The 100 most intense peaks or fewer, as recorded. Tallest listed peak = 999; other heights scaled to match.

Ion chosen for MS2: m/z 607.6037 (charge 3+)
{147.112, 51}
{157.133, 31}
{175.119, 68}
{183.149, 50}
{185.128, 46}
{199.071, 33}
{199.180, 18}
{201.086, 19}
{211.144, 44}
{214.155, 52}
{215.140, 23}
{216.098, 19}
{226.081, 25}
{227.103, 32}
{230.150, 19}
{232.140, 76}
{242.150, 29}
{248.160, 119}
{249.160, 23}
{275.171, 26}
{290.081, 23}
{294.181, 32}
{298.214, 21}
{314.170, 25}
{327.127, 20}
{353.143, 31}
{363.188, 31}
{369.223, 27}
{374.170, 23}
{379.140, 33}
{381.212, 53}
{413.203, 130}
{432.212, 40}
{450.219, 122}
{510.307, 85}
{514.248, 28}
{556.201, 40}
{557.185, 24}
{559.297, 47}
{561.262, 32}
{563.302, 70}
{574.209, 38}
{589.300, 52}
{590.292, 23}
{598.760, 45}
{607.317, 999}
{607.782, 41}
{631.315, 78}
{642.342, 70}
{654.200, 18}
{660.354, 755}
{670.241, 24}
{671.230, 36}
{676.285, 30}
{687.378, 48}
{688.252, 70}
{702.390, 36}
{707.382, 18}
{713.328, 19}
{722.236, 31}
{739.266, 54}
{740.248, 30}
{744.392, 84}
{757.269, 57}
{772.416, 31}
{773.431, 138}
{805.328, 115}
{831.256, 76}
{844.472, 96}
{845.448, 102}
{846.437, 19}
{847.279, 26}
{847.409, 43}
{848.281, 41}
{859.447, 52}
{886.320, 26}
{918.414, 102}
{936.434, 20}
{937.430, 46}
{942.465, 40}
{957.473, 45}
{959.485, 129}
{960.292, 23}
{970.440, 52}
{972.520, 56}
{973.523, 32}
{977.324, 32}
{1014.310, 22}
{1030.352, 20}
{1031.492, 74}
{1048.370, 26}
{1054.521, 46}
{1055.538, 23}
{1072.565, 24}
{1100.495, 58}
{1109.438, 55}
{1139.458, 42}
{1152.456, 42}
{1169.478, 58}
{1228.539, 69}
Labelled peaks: 147.112 -> y1, 226.081 -> b2-NH3, 230.150 -> y2-H2O, 248.160 -> y2, 249.160 -> y2 isotope, 314.170 -> EAL internal, 327.127 -> b3-NH3, 363.188 -> y3, 413.203 -> PLSD internal, 432.212 -> y4-H2O, 450.219 -> y4, 514.248 -> PLSDT internal, 556.201 -> b5-H2O, 557.185 -> b5-NH3, 563.302 -> y5, 574.209 -> b5, 642.342 -> y6-H2O, 660.354 -> y6, 670.241 -> b6-H2O, 671.230 -> b6-NH3, 688.252 -> b6, 773.431 -> y7, 831.256 -> b7-NH3, 844.472 -> y8, 848.281 -> b7, 960.292 -> b8-NH3, 977.324 -> b8, 1030.352 -> b9-H2O, 1048.370 -> b9
Proposed peptide: QNTDDNC(+57.02)EALPLSDTK [0.99]
Mods: carbamidomethylation on C7; Precursor mass error: -0.1 ppm; Matched intensity: 35%; Bond coverage: 11 of 15; Protein: Uncharacterized protein (g.18179, A0A1B6FYU9); Protein positions: 142-157; Neutral mass: 1819.789 Da
Probable second peptide in the scan: AALNTLNNIDR (2+), giving 175.119 -> y1, 631.315 -> y5, 845.448 -> y7, 959.485 -> y8, 1072.565 -> y9

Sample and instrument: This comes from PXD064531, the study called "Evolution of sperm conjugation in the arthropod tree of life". Recorded for this sample: organism: Cuerna striata; material: spermatostyles (pooled from several males); extract: SDS-PAGE gel slice, in-gel tryptic digest; fraction: gel slice 2. Digestion protease: trypsin. MS/MS acquired on Orbitrap Fusion Lumos.